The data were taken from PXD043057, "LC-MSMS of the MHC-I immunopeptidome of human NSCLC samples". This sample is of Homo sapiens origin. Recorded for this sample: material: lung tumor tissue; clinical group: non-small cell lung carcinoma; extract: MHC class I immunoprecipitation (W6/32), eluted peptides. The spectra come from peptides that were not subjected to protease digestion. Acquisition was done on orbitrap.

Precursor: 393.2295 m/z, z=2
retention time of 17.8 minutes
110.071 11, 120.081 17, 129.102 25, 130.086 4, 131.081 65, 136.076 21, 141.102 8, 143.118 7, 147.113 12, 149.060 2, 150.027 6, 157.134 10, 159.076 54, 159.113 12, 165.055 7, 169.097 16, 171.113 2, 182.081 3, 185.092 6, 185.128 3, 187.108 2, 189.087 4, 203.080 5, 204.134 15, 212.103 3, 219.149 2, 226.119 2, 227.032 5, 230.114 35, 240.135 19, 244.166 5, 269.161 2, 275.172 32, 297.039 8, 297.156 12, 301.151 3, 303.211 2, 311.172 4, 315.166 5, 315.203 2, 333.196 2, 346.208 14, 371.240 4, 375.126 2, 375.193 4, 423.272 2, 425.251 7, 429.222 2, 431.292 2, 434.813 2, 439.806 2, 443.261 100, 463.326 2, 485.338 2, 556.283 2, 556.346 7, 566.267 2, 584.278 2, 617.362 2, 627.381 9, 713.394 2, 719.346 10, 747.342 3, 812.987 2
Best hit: SAAIPAAGK
Assignment confidence: 99%
Formula: C34H60N10O11
Calculated mass: 784.4443 Da
Error: +0.2 ppm
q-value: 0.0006
From protein: Specifically androgen-regulated gene protein (SARG, Q9BW04)
Residues: 400-408
Protein's organism: Homo sapiens
Stretches of unproven order: S1-A2
Peak labels:
- y5, 443.261
- a2, 131.081
- b2, 159.076
- b3, 230.114
- y3, 275.172
- y1-H2O, 129.102
- internal PAA, 240.135
- internal PA, 169.097
- y2, 204.134
- y4, 346.208
- y1, 147.113
- internal PAAG, 297.156
- internal AI-CO, 157.134
- y7, 627.381
- internal PA-CO, 141.102
- y6, 556.346
- y1-NH3, 130.086
- internal AI, 185.128
- b3-H2O, 212.103
- y2-NH3, 187.108